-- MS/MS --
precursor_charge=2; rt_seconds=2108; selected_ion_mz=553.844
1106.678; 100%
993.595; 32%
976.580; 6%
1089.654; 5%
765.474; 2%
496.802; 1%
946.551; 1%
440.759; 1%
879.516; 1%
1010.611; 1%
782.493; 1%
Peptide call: IPNPLRQRL - fairly high
Mods: none
Elemental formula: C49H87N17O12
Monoisotopic mass: 1105.6720 Da
Explained intensity: 94%
Cleavages seen: 2 of 8
Neutral mass: 1105.673 Da
Order not fixed by the main ion series: P2-N3, P4-L9
Fragment annotation: 782.493 is y6; 993.595 is y8; 765.474 is y6-NH3; 879.516 is y7-NH3; 976.580 is y8-NH3; 1106.678 is precursor

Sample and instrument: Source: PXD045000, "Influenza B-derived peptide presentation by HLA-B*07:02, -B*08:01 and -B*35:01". Biological source: Homo sapiens. The study identifies influenza B virus peptides presented by HLA-B*07:02, -B*08:01 and -B*35:01, using C1R B-lymphoblastoid cells transfected with each allele, infected with influenza B or left uninfected, and profiling HLA class I immunopeptidomes. This deposit holds the uninfected C1R.B*07:02 and C1R.B*35:01 samples, each split into 9 peptide fraction pools. Conditions of this sample: strain: C1R.B*07:02; material: B-lymphoblastoid cells; genotype: transfected with HLA-B*07:02; treatment: uninfected; extract: HLA class I peptides immunopurified with W6/32 antibody; fraction: pool 8. A protease was not used on the sample before the peptides were measured. Analysis was carried out on Q Exactive.